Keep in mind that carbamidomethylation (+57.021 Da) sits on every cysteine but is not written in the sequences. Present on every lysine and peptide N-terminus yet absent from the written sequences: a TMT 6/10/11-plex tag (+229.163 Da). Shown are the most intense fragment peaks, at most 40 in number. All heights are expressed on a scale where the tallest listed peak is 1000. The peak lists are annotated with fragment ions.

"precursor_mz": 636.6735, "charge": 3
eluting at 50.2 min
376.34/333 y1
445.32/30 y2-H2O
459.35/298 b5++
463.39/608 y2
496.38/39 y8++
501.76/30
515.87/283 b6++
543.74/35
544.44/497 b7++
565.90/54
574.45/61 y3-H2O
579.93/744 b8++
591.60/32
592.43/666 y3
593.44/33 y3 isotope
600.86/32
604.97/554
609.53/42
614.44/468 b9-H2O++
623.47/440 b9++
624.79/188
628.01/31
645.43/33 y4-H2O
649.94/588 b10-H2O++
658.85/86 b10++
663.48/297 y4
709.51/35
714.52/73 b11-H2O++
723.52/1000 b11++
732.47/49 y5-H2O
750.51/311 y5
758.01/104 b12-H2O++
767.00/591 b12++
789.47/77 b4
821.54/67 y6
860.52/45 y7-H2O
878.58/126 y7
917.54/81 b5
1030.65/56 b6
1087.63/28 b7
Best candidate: HCYVQLGASAESK 0.99
Elemental formula: C77[13C]8H136N20[15N]2O25S; Monoisotopic mass: 1906.9977 Da; Precursor error: +0.5 ppm; Intensity explained: 89%; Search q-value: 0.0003; Protein: Unconventional myosin-VIIb (MYO7B, Q6PIF6); Position in protein: 1334-1346; Organism: Homo sapiens; Observed mass: 1906.999 Da

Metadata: Sampled organism(s): Homo sapiens. The enzyme used for digestion was trypsin. Instrument: Orbitrap Fusion Lumos; fragmentation: CID. Fragment m/z values are accurate only to about 0.5.